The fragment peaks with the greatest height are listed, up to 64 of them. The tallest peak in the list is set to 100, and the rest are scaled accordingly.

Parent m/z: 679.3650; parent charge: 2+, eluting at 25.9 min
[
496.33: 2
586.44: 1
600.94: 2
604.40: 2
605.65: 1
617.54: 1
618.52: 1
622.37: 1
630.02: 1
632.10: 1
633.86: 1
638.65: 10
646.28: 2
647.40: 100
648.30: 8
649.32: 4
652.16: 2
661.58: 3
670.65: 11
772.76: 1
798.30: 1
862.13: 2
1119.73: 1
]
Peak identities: y4 496.33, parent-H2O^2+ 670.65
Best candidate: [TMT6plex]-RAEM[Oxidation]EHALR (0.90)
PTMs: a TMT 6/10/11-plex tag on the N-terminus and oxidation on M4
Molecular formula: C53[13C]4H97N18[15N]O17S
Precursor error: +1.4 ppm
Matched intensity: 8%
From protein: 60S ribosomal protein L36 (PAPYR_3021, A0ABQ8UQQ6)
Residues: 79-87
Species: Paratrimastix pyriformis
Measured neutral mass: 1356.715 Da
Order taken from the database: R1-E5, H6-R9

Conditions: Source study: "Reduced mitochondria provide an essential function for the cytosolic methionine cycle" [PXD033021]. The sample under study is from Paratrimastix pyriformis. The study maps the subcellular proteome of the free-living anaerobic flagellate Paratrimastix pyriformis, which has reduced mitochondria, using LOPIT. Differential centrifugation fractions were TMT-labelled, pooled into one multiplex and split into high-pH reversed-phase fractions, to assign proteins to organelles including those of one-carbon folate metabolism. Sample details: material: cells; tmt channels: differential centrifugation subcellular fractions (LOPIT). The peptides come from proteins digested with trypsin. The measurements used Orbitrap Fusion as the mass spectrometer and CID for fragmentation. Fragment tolerance: 0.5 m/z.